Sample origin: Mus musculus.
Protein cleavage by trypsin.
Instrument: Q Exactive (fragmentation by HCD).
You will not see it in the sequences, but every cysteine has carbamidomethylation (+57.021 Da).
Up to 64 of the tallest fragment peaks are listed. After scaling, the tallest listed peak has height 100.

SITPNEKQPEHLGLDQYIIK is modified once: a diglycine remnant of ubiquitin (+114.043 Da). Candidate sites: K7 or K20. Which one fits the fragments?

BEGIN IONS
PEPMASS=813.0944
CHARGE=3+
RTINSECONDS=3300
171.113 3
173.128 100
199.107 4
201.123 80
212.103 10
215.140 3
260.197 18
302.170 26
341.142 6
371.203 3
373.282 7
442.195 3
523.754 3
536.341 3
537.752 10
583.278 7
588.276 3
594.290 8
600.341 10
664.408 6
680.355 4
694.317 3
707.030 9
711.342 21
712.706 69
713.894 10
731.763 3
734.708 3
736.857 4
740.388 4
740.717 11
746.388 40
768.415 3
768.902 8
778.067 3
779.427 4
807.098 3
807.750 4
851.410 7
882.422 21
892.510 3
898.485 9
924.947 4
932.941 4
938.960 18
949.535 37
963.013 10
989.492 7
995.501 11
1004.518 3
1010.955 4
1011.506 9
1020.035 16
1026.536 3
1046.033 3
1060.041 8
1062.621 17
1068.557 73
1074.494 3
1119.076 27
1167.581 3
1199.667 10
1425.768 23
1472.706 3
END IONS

The site is K7, that is, SITPNEK(gg)QPEHLGLDQYIIK. y2 at 260.197, y8 at 949.535 and y12 at 1425.768 can be matched with the modification on K7, but not with it on K20.

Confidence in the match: 0.99
Peak annotations: 171.11 [int(LG)], 173.13 [a2], 199.11 [int(TP)], 201.12 [b2], 212.10 [int(PN)], 215.14 [int(IT)], 260.20 [y2], 302.17 [b3], 341.14 [int(PNE)], 371.20 [int(K(gg)Q)], 373.28 [y3], 442.20 [int(TPNE)], 536.34 [y4], 583.28 [int(PNEK(gg))], 600.34 [y10²⁺], 664.41 [y5], 711.34 [int(PNEK(gg)Q)], 712.71 [y17³⁺], 746.39 [y18³⁺], 768.42 [y13-H2O²⁺], 768.90 [y13-NH3²⁺], 779.43 [y6], 807.10 [parent-H2O³⁺], 892.51 [y7], 898.49 [y14²⁺], 949.54 [y8], 963.01 [y15²⁺], 1011.51 [y16-NH3²⁺], 1020.04 [y16²⁺], 1060.04 [y17-NH3²⁺], 1062.62 [y9], 1068.56 [y17²⁺], 1119.08 [y18²⁺], 1199.67 [y10], 1425.77 [y12]